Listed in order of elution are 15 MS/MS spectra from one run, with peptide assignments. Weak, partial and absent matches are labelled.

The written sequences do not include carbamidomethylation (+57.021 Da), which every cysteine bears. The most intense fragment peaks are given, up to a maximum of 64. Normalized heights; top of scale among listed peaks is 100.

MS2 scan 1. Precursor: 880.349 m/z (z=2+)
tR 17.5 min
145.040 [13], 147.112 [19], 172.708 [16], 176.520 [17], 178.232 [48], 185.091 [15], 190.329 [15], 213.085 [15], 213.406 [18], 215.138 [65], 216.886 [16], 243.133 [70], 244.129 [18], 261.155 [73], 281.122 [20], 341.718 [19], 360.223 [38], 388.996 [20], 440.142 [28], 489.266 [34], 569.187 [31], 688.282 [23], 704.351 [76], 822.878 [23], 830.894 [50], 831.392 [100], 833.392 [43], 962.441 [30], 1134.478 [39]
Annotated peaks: y1 +K = 147.11; y2 +N = 261.16; y3 +V = 360.22; y4 +E = 489.27; y7 +GSA = 704.35; y8 +E = 833.39; y9 +E = 962.44; y11 +GD = 1134.48; b2 +LE = 243.13; y2-NH3 = 244.13; a2 = 215.14
Proposed peptide: LET(ph)SDGDEEGSAEVNK (prob. 0.50); else LETS(ph)DGDEEGSAEVNK (prob. 0.45)
Protein's organism: Mus musculus

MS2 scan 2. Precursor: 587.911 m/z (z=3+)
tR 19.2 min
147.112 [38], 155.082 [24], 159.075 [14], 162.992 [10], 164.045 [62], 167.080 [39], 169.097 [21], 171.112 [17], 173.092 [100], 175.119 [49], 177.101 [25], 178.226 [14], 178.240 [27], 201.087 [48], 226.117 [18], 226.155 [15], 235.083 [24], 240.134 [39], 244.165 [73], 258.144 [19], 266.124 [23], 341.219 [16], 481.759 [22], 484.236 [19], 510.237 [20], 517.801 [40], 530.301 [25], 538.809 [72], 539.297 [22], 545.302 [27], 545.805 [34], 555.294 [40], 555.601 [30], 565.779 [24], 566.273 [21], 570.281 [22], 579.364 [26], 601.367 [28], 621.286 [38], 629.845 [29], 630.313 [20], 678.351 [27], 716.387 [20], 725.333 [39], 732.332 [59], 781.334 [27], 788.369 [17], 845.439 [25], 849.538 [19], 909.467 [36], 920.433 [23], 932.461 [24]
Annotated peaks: y1 +K = 147.11; y2 +P = 244.17; y6 = 601.37; y7 +D = 716.39; y8 +E = 845.44; y9 +S = 932.46; y14++ = 781.33; b2 +AE = 201.09; y2-H2O = 226.16; y11-H3PO4++ = 565.78; y14-H3PO4++ = 732.33; a2 = 173.09
Proposed peptide: AEGFES(ph)ESEDGATKPK (prob. 0.90); else AEGFESES(ph)EDGATKPK (prob. 0.05)
Molecular formula: C70H109N18O33P
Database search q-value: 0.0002
Protein's organism: Mus musculus

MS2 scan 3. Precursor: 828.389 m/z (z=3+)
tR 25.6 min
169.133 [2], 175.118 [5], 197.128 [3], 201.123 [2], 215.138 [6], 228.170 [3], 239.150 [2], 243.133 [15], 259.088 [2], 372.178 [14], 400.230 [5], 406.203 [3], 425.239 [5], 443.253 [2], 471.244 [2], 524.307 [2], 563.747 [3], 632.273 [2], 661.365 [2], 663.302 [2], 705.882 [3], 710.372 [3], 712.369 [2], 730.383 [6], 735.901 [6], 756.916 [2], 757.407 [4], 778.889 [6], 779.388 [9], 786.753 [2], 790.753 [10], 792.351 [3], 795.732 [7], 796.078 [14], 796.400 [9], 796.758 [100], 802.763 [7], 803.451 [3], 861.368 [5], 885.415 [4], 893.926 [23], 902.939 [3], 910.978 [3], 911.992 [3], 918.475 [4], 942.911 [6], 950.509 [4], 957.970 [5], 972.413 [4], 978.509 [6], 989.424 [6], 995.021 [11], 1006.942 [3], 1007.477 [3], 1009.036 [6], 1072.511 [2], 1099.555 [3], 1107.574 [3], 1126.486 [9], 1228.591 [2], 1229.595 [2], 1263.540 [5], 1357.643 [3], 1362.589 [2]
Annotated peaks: y1 +R = 175.12; y4 +SSG = 406.20; y6 +QE = 663.30; y7 +E = 792.35; y16++ = 942.91; b2 +LE = 243.13; b3 +E = 372.18; b4 +V = 471.24; y8-H3PO4 = 861.37; y9-H3PO4 = 989.42; y10-H3PO4 = 1126.49; y10-H3PO4++ = 563.75; y11-H3PO4 = 1263.54; y11-H3PO4++ = 632.27; y16-H3PO4++ = 893.93; y17-H3PO4++ = 957.97; a2 = 215.14; parent-H3PO4+++ = 795.73; internal PVVE = 425.24; internal PVVEV = 524.31; internal PVVEVH = 661.37
Proposed peptide: LEEVKPVVEVHHQS(ph)EQESSGR (prob. 0.99)
Molecular formula: C101H164N31O40P
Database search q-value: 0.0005

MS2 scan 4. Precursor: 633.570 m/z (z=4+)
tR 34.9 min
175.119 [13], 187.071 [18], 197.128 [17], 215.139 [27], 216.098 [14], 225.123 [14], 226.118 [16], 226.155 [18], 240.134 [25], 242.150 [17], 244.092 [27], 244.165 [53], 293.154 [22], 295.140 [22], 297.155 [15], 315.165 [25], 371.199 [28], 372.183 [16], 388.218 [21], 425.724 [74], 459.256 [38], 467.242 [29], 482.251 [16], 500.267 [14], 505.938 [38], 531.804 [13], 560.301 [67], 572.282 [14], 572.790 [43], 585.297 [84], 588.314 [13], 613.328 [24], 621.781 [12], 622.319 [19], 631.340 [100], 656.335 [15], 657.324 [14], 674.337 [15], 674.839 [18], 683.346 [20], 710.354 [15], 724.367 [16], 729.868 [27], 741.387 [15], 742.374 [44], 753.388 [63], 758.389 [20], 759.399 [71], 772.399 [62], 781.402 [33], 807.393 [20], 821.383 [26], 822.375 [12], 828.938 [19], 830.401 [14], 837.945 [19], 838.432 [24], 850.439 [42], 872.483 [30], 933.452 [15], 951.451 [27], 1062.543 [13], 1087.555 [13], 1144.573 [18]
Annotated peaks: y2 +PK = 244.17; y4 +GS = 388.22; y5 +A = 459.26; y6 +T = 560.30; y7 +A = 631.34; y8 +Q = 759.40; y9 +I = 872.48; y16++ = 838.43; b3 +ELE = 372.18; b4 +K = 500.27; b14++ = 830.40; y2-H2O = 226.16; y4-NH3 = 371.20; y7-H2O = 613.33; y8-H2O = 741.39; y8-NH3 = 742.37; b2-H2O = 225.12; b6-H2O = 710.35; b12-H3PO4++ = 683.35; b14-H3PO4++ = 781.40; b14-H2O++ = 821.38; b15-H3PO4++ = 837.95; a2 = 215.14; internal PV = 197.13; internal QS = 216.10; internal PQ = 226.12; internal IQ = 242.15; internal PMQSK = 572.28
Proposed peptide: ELEKPMQSKPQS(ph)PVIQATAGSPK (prob. 0.60); else ELEKPMQS(ph)KPQSPVIQATAGSPK (prob. 0.35)
Protein's organism: Mus musculus

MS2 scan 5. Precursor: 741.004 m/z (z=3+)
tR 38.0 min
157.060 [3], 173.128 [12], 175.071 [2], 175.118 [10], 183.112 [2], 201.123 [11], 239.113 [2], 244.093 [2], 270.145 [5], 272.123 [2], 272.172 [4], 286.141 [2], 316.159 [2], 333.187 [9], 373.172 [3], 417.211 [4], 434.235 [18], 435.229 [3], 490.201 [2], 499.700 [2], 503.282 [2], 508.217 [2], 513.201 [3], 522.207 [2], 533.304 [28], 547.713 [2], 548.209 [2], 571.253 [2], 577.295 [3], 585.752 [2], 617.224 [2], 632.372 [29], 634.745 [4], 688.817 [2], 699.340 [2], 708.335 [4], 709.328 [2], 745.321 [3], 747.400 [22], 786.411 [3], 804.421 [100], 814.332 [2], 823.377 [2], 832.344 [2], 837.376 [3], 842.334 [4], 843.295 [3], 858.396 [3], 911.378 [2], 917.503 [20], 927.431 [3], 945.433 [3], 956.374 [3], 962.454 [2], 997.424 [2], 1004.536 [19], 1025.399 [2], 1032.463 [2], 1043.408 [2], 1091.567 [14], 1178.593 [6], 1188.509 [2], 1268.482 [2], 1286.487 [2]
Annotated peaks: y1 +R = 175.12; y3 +GT = 333.19; y4 +T = 434.24; y5 +V = 533.30; y6 +V = 632.37; y7 +D = 747.40; y8 +G = 804.42; y9 +L = 917.50; y10 +S = 1004.54; y11 +S = 1091.57; y12 +S = 1178.59; b2 +LS = 201.12; b5 +SSK = 503.28; b8 +S(ph)GD = 842.33; b9 +N = 956.37; b10 +S = 1043.41; b10++ = 522.21; y3-NH3 = 316.16; y4-NH3 = 417.21; y8-H2O = 786.41; b2-H2O = 183.11; b3-H2O = 270.15; b9-H3PO4 = 858.40; b10-H3PO4 = 945.43; b10-H2O = 1025.40; b10-H2O++ = 513.20; b11-H3PO4 = 1032.46; b13-H2O = 1286.49; b15-H3PO4++ = 688.82; a2 = 173.13; a8 = 814.33; internal SS-H2O = 157.06; internal SS = 175.07; internal GDV = 272.12; internal LGD = 286.14; internal SLGD = 373.17
Proposed peptide: LSSSKS(ph)GDNSSSSLGDVVTGTR (prob. 0.70); else LSS(ph)SKSGDNSSSSLGDVVTGTR (prob. 0.20)
Protein's organism: Mus musculus

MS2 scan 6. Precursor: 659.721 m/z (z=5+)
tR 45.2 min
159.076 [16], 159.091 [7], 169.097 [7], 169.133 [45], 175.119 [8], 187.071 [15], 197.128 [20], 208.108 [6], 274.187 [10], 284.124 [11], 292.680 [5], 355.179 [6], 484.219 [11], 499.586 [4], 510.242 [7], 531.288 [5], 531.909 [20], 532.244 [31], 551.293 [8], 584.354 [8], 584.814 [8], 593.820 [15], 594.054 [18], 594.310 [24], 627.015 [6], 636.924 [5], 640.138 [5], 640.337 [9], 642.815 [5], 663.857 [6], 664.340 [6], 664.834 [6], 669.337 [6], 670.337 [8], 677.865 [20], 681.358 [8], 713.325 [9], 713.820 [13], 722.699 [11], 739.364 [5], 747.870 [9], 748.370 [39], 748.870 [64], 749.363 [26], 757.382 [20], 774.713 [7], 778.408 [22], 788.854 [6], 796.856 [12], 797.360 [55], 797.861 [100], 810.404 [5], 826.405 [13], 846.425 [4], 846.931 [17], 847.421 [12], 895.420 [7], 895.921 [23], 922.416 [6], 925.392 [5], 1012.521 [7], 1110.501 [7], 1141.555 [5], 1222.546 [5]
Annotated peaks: y6 = 681.36; y7 +P = 778.41; b5 = 551.29; b11++ = 593.82; b13++ +PA = 677.87; b20+++ = 722.70; b11-H2O++ = 584.81
Proposed peptide: ARPPEPRPPSTPAPPVRDSCSS(ph)PPSLNYGK (prob. 0.50); else ARPPEPRPPSTPAPPVRDSCS(ph)SPPSLNYGK (prob. 0.25); else ARPPEPRPPSTPAPPVRDS(ph)CSSPPSLNYGK (prob. 0.15)
Protein's organism: Mus musculus

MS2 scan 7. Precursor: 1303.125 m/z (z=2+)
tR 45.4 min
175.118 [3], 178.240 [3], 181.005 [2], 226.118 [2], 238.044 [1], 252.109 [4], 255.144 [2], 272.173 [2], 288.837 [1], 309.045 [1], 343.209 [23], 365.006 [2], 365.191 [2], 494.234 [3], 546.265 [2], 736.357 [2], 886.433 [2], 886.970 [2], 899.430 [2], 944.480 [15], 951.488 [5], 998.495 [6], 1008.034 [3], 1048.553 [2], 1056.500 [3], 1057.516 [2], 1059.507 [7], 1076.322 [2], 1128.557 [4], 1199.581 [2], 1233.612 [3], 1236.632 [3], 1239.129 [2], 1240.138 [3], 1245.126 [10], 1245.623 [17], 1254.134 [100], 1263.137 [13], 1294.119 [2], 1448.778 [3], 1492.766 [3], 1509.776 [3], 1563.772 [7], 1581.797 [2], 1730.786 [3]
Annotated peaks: y1 +R = 175.12; y2 +P = 272.17; y3 +A = 343.21; y10 = 944.48; y11 +D = 1059.51; y19++ = 1056.50; b2 +HN = 252.11; b3 +I = 365.19; b4 +E = 494.23; b6 +IE = 736.36; b7 +Y = 899.43; b8 +V = 998.50; y2-NH3 = 255.14; y15-H3PO4 = 1509.78; b12-H3PO4 = 1448.78; b13-H3PO4 = 1563.77; parent-H3PO4++ = 1254.13; parent-H2O++ = 1294.12
Proposed peptide: HNIEIEYVPRKS(ph)DAGISSADAPR (prob. 0.99)
Molecular formula: C108H174N33O40P
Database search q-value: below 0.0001
Protein's organism: Mus musculus

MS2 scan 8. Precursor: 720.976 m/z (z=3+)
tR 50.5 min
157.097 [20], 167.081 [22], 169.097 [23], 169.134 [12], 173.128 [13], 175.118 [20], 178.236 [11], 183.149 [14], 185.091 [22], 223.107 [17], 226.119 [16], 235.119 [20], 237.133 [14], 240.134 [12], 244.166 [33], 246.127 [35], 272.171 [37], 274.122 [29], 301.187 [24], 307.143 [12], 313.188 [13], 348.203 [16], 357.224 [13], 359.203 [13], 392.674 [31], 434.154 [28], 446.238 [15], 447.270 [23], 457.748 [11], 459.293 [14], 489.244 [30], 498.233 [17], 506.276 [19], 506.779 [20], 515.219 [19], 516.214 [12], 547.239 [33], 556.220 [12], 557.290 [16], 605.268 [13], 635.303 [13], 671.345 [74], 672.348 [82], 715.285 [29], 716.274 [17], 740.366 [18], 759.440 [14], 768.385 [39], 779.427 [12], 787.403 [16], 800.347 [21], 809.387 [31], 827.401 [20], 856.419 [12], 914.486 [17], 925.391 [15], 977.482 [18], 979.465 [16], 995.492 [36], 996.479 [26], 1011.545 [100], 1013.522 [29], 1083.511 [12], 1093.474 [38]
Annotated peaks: y1 +R = 175.12; y2 +P = 272.17; y3 +S = 359.20; y4 +S = 446.24; y6 +PQ = 671.35; y8 +SS(ph) = 925.39; y10 +PA = 1093.47; y10++ = 547.24; b2 +CI = 274.12; b3 +C = 434.15; y7-H3PO4 = 740.37; y8-H3PO4 = 827.40; y10-H3PO4 = 995.49; b7-H2O = 800.35; a2 = 246.13; parent-NH3+++ = 715.29; internal PSLSYS = 635.30
Proposed peptide: CICPSLSYSPASS(ph)PQSSPR (prob. 0.95)
Molecular formula: C86H138N25O34PS2
Protein's organism: Mus musculus

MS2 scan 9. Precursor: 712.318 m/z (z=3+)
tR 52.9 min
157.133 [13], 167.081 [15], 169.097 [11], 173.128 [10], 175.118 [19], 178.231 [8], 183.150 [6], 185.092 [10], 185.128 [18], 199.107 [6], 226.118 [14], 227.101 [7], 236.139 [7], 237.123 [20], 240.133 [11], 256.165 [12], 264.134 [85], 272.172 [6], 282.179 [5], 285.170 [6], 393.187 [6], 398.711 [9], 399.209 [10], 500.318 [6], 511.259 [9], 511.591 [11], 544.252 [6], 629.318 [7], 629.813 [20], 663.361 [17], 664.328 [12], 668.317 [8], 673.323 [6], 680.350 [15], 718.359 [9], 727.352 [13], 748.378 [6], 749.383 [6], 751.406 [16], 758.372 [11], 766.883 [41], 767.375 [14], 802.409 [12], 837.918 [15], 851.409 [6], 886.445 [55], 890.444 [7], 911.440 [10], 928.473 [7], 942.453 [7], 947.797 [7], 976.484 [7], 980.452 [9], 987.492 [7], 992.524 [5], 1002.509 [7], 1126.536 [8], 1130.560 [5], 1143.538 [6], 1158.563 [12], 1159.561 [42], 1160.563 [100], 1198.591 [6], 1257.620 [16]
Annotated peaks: y7 = 751.41; y8 +C = 911.44; y10 +SQ = 1126.54; b2 +RQ = 285.17; b4 +PE = 511.26; y4-NH3++ = 240.13; b6-H3PO4 = 727.35
Proposed peptide: RQPEFS(ph)PSSQCPSAHVQL (prob. 0.80); else RQPEFSPS(ph)SQCPSAHVQL (prob. 0.05)
Protein's organism: Mus musculus

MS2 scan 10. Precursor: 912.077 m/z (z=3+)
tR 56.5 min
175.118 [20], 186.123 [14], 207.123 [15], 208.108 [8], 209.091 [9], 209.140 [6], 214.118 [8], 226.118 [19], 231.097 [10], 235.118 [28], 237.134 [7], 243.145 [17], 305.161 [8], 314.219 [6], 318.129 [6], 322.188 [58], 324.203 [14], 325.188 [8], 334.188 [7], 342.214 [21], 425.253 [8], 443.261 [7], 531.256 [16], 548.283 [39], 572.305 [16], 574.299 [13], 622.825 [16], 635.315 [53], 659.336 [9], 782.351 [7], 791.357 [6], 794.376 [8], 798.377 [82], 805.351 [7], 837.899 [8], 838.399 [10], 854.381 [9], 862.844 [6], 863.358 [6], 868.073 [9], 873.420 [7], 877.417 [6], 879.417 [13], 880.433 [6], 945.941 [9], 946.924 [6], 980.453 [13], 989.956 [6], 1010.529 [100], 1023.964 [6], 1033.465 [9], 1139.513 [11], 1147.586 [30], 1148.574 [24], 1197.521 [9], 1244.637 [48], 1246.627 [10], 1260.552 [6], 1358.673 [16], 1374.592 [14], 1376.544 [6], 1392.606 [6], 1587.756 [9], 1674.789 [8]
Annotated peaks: y1 +R = 175.12; y2 +F = 322.19; y3++ +E = 226.12; y4 +P = 548.28; y5 +S = 635.32; y6 +Y = 798.38; y8 +VL = 1010.53; y9 +H = 1147.59; y9++ = 574.30; y10 +P = 1244.64; y10++ = 622.83; y11 +N = 1358.67; y14 +GGD = 1587.76; y14++ = 794.38; y15 +S = 1674.79; y15++ = 837.90; b2 +KN = 243.15; b3 +V = 342.21; b4 +T = 443.26; b5 +E = 572.31; b6 +S = 659.34; b13 = 1376.54; b16++ +NPH = 862.84; y2-NH3 = 305.16; y4-NH3 = 531.26; y17-H3PO4++ = 945.94; b3-H2O = 324.20; b3-NH3 = 325.19; b4-H2O = 425.25; b14-H3PO4 = 1392.61; a3 = 314.22; parent-H3PO4+++ = 879.42; internal NV-CO = 186.12; internal PH-CO = 207.12; internal HV-CO = 209.14; internal NV = 214.12; internal TE = 231.10; internal PH = 235.12; internal HV = 237.13; internal TES = 318.13; internal PHV = 334.19; y15++ M+1 = 838.40
Proposed peptide: KNVTESSS(ph)FSGGDNPHVLYSPEFR (prob. 0.80); else KNVTESS(ph)SFSGGDNPHVLYSPEFR (prob. 0.15)
Protein's organism: Mus musculus

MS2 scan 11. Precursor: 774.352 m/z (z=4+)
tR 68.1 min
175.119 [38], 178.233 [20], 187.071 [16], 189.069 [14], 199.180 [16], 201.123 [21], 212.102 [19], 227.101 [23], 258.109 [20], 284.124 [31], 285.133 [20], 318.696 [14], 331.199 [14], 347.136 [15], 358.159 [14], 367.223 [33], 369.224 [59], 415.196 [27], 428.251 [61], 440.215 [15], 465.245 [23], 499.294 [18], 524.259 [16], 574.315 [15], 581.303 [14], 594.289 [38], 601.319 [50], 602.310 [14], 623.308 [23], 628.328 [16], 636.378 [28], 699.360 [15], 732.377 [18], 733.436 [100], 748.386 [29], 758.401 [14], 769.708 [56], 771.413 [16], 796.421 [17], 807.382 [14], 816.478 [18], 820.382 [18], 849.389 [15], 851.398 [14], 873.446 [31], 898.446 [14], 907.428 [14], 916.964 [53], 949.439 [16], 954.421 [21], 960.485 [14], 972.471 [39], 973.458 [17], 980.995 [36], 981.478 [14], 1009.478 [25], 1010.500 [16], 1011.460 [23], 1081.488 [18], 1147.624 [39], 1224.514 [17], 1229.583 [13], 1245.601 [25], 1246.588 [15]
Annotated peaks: y3 +PSK = 331.20; y4 +P = 428.25; y5 +A = 499.29; y6 +E = 628.33; y8 +PA = 796.42; b6 = 699.36; b9 +SAD = 972.47; y11-H3PO4 = 1009.48; y13-H3PO4 = 1229.58; a2 = 199.18
Proposed peptide: LIDLEDSADVGEQPGEVGYSGS(ph)PAEAPPSK (prob. 0.40); else LIDLEDSADVGEQPGEVGYS(ph)GSPAEAPPSK (prob. 0.25); else LIDLEDSADVGEQPGEVGY(ph)SGSPAEAPPSK (prob. 0.25)
Protein's organism: Mus musculus

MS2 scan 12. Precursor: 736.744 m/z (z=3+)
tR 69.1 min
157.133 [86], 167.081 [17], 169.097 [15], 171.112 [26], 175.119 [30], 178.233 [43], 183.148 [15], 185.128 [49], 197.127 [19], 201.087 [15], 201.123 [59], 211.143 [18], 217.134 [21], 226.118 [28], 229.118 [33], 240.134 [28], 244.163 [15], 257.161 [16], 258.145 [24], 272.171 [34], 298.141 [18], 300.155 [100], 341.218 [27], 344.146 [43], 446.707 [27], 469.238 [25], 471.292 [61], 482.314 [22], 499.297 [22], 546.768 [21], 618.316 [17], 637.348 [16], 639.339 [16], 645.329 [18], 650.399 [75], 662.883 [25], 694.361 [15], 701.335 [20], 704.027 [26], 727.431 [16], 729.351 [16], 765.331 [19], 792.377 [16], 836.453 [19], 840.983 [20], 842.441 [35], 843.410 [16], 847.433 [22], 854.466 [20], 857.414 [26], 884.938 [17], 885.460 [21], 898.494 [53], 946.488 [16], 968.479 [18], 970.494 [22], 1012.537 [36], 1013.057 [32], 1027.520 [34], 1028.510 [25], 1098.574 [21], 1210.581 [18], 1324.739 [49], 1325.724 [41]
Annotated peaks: y4 = 471.29; y12 = 1324.74; y12++ = 662.88; y15++ +LDK = 840.98; y16++ +D = 898.49; y18++ +DI = 1012.54; b2 +AL = 185.13; b3 +D = 300.16; y2-H2O = 257.16; y2-NH3 = 258.15; a2 = 157.13; internal DID = 344.15
Proposed peptide: ALDIDLDKPLADSEKLPVQK (prob. 0.90)
Molecular formula: C98H166N24O33
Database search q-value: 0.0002
Protein's organism: Mus musculus

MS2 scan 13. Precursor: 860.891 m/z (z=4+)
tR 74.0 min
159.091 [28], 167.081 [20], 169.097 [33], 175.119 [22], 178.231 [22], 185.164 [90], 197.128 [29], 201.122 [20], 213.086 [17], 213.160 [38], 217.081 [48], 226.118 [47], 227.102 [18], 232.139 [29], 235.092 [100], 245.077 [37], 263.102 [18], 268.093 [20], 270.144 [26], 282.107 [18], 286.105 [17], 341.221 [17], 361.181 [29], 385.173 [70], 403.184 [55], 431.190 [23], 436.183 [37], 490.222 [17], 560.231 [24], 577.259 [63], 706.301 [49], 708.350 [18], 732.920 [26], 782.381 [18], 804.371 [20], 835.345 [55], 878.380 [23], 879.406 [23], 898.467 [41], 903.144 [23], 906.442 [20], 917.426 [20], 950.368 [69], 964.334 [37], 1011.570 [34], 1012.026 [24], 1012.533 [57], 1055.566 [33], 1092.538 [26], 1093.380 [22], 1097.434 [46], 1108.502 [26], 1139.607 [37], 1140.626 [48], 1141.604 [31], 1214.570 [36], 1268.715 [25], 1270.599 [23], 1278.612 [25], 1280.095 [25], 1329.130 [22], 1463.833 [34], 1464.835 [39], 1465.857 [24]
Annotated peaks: y2 +TD = 235.09; y4 +PA = 403.18; b2 +VI = 213.16; b3 +Q = 341.22; b8 = 898.47; b9 +L = 1011.57; b10 +Q = 1139.61; b13 +KPV = 1463.83; b18++ = 1012.03; b22++ = 1278.61; y2-H2O = 217.08; y4-H2O = 385.17; a2 = 185.16; internal PAT = 270.14; internal PGFE = 431.19; internal PGFEE = 560.23; b18++ M+1 = 1012.53; b13 M+1 = 1464.84
Proposed peptide: VIQATTHFLQKPVPGFEECEDEVTS(ph)DPATD (prob. 0.60); else VIQATTHFLQKPVPGFEECEDEVT(ph)SDPATD (prob. 0.30)
Protein's organism: Mus musculus

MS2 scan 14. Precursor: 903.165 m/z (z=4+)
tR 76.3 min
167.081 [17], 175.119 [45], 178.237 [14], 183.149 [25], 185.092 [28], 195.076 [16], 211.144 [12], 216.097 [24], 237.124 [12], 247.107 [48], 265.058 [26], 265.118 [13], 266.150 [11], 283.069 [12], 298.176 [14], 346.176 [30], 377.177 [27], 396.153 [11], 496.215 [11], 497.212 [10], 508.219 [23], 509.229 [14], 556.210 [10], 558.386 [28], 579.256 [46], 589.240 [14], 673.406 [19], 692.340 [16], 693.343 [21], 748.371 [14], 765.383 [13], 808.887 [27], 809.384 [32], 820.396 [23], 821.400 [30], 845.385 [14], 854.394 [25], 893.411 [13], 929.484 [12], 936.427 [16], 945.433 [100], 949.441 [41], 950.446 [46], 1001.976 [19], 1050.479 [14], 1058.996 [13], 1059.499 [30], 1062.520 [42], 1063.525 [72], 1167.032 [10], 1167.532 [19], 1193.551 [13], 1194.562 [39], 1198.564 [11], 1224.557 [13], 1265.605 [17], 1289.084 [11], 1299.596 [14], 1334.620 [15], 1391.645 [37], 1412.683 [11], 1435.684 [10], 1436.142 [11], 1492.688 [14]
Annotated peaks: y1 +R = 175.12; y4 +KVR = 558.39; y5 +D = 673.41; y11++ = 693.34; y14++ +SGS = 808.89; y17++ +SGE = 945.43; y18++ +L = 1001.98; y19++ +N = 1059.00; y21++ +SE = 1167.03; y22++ +D = 1224.56; y28+++ = 1050.48; b2 +YT = 265.12; y8-NH3 = 929.48; y16-NH3++ = 893.41; y17-H2O++ = 936.43; b2-H2O = 247.11; b3-H2O = 346.18; a2 = 237.12; internal TVP = 298.18; internal PS(ph)PVQ = 589.24; y14++ M+1 = 809.38; y19++ M+1 = 1059.50; y21++ M+1 = 1167.53
Proposed peptide: YTVPLPS(ph)PVQDSENLSGESGSFYEGTDDKVRR (prob. 0.85)
Molecular formula: C152H234N41O59P
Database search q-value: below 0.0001
Protein's organism: Mus musculus

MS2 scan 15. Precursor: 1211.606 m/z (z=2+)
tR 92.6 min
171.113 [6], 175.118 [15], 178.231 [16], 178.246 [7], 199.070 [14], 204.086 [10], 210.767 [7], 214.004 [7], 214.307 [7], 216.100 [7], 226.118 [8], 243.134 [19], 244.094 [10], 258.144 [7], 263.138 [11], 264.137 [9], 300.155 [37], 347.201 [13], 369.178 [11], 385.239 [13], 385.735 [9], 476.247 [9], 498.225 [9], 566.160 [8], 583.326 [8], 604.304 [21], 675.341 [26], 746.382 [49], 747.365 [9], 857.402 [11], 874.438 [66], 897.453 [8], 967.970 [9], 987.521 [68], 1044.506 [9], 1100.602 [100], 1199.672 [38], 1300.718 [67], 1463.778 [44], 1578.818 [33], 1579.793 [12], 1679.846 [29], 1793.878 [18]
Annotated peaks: y1 +R = 175.12; y3 +AT = 347.20; y4 +E = 476.25; y5 +Q = 604.30; y6 +A = 675.34; y7 +A = 746.38; y8 +Q = 874.44; y9 +L = 987.52; y10 +L = 1100.60; y11 +V = 1199.67; y12 +T = 1300.72; y13 +Y = 1463.78; y14 +D = 1578.82; y15 +T = 1679.85; y16 +N = 1793.88; y16++ = 897.45; b2 +LE = 243.13; b3 +G = 300.16; y8-NH3 = 857.40; internal GL = 171.11; internal NT = 216.10; internal EN = 244.09; internal GLS = 258.14
Proposed peptide: LEGLSENTDYTVLLQAAQEATR (prob. 0.99)
Molecular formula: C103H168N28O39
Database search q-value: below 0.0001
Protein's organism: Mus musculus

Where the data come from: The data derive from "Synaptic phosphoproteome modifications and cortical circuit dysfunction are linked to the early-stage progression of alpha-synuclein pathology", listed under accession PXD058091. Taxon: Mus musculus. Mice were injected in the cortex or striatum with mouse alpha-synuclein preformed fibrils (PFFs) or monomeric alpha-synuclein as control to model early synucleinopathy. Phosphoproteomics of sensorimotor cortex homogenates 3 months post-injection compares PFF- versus monomer-injected animals for each injection site. Sample details: strain: C57; material: sensorimotor cortex homogenate; treatment: alpha-synuclein preformed fibrils; time: 3 months post-injection; extract: phosphopeptide enrichment (PolyMAC). Proteolysis was carried out with trypsin. Peptides were fragmented with HCD and the spectra were recorded on Orbitrap Fusion Lumos.